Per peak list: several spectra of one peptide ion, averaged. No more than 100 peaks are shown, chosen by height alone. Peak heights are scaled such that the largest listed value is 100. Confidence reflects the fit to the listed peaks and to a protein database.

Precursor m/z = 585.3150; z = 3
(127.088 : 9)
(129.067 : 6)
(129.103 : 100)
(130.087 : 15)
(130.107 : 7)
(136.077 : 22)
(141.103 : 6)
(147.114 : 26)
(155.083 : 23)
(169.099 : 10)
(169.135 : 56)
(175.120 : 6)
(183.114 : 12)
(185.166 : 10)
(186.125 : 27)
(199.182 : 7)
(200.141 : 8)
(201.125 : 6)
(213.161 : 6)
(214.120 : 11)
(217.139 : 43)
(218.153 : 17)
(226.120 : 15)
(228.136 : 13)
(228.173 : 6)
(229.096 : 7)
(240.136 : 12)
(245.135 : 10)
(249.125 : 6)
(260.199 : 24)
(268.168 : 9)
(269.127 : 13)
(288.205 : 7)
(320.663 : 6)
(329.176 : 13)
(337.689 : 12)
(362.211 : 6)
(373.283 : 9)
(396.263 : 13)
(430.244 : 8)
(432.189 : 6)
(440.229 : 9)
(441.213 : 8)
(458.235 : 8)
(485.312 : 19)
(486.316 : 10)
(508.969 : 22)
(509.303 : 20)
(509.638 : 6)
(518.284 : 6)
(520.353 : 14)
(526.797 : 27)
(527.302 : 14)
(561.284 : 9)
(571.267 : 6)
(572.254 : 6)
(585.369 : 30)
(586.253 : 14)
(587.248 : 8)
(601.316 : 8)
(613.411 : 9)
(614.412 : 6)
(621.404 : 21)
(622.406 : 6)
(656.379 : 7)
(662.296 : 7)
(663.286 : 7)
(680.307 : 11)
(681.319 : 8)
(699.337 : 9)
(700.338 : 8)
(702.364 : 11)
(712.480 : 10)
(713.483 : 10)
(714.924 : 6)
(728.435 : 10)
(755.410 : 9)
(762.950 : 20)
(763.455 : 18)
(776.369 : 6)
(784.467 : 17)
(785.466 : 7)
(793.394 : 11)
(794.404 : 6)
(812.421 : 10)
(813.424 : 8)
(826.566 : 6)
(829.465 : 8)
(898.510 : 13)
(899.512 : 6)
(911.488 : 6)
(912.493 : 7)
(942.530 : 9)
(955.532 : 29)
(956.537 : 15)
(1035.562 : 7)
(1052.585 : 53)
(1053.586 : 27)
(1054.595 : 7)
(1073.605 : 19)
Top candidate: LMKNNTPGNYTFILK (99%)
Explained intensity: 46% | Bonds covered: 11 of 14 | From protein: Uncharacterized protein YciO (yciO, P0AFR4) | Protein positions: 88-102 | Organism: Escherichia coli
Matched peaks: 147.114 [y1], 260.199 [y2], 373.283 [y3], 520.353 [y4], 621.404 [y5], 784.467 [y6], 898.510 [y7], 955.532 [y8], 1052.585 [y9], 526.797 [y9^2], 755.410 [y13^2], 245.135 [b2], 601.316 [b5], 702.364 [b6], 129.103 [y1-18], 130.087 [y1-17], 1035.562 [y9-17], 518.284 [y9-17^2], 812.421 [y14-17^2], 217.139 [a2], 269.127 [internal-PGN], 362.211 [internal-TFI], 432.189 [internal-PGNY], 458.235 [internal-KNNT], 680.307 [internal-PGNYTF], 136.077 [immonium Y], 130.107 [y1-18 isotope], 527.302 [y9^2 isotope], 622.406 [y5 isotope], 681.319 [internal-PGNYTF isotope], 785.466 [y6 isotope], 899.512 [y7 isotope], 956.537 [y8 isotope], 1053.586 [y9 isotope], 1054.595 [y9 2nd isotope]

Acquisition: Species of origin: Escherichia coli. Acquired with HCD fragmentation.